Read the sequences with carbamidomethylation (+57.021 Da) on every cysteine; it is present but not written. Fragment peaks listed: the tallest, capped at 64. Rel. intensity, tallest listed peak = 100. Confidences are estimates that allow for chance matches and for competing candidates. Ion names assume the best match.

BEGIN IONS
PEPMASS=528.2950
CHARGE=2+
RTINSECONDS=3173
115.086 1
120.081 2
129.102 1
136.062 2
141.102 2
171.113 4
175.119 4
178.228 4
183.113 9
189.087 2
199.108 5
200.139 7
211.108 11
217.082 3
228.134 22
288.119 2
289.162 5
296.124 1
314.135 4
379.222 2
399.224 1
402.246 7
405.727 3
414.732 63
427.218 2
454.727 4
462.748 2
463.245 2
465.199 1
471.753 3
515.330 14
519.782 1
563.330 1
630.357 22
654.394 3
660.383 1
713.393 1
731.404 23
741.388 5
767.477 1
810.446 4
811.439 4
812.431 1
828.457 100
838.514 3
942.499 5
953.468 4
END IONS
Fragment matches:
y7	828.457
y7^2	414.732
y6	731.404
b2	228.134
y5	630.357
y4	515.330
b2-NH3	211.108
y3	402.246
a2	200.139
int. PT	199.108
y2	289.162
y8	942.499
int. PT-CO	171.113
y1	175.119
y7-H2O	810.446
int. PTD	314.135
y8^2	471.753
y7-H2O^2	405.727
int. TD	217.082
y8-NH3^2	463.245
y8-H2O^2	462.748
int. PTDL	427.218
int. TD-CO	189.087
y6-H2O	713.393
prec-NH3^2	519.782
int. PTD-H2O	296.124
Plausible peptides:
  INPTDLLNR [high]
PTMs: none | Calculated mass: 1054.5771 Da | Cleavages seen: 8 of 8 | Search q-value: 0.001 | Observed mass: 1054.575 Da

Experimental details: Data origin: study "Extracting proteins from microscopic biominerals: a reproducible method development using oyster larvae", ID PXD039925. The sample comes from Magallana hongkongensis. Larval shell proteins resuspended in 8 M urea, reduced with TCEP, alkylated with iodoacetamide, quenched with DTT, trypsin digested, C18 desalted; nanoLC (Ultimate 3000) with Orbitrap Fusion Lumos MS/MS. Sample conditions: material: larval shell; time: larva. Proteins were digested with trypsin. MS2 spectra: HCD, acquired on Orbitrap Fusion Lumos.